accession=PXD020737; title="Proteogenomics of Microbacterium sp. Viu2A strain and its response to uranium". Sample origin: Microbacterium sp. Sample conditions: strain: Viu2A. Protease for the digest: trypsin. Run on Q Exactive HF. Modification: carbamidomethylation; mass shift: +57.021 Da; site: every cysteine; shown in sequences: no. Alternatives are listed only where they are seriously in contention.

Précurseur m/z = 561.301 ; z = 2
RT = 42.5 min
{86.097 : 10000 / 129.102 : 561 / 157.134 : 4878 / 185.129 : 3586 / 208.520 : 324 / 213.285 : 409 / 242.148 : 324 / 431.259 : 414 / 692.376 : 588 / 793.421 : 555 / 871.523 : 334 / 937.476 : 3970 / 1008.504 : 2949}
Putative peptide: IAGSTNFNGIK, high, 99%
Molecular formula: C49H80N14O16; Cleavages seen: 6 of 10; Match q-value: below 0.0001; Residues the ladder does not order: N6-F7, N8-K11
Matched peaks: 86.097 imm(L/I), 157.134 a2, 937.476 y9, 185.129 b2, 1008.504 y10, 692.376 y6, 129.102 y1-H2O, 793.421 y7, 431.259 y4, 242.148 b3